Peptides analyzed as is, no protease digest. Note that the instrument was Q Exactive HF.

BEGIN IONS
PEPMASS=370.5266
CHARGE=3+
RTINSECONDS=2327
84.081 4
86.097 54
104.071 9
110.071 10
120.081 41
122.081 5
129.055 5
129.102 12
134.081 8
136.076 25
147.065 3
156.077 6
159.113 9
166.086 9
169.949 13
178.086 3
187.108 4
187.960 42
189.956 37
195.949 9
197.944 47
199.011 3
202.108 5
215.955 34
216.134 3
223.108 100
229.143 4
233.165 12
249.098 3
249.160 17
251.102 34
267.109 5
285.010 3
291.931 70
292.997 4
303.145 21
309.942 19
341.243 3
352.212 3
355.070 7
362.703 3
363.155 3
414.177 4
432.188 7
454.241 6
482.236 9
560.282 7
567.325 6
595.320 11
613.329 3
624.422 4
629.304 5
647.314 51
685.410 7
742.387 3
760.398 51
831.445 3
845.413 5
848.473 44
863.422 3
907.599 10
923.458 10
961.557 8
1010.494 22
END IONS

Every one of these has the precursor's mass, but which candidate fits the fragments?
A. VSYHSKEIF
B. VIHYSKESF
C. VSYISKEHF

C
How many b and y ions does each candidate match? 5 for A, 2 for B and 9 for C.

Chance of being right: 0.99
Identified fragments:
y1 166.086
y2 303.145
y3 432.188
y4 560.282
y5 647.314
y6 760.398
y7 923.458
y8 1010.494
b2 187.108
y3-H2O 414.177
y5-H2O 629.304
y6-H2O 742.387
a2 159.113
internal SKEH 482.236
Imm-K-NH3 84.081
Imm-L/I 86.097
Imm-H 110.071
Imm-F 120.081
Imm-Y 136.076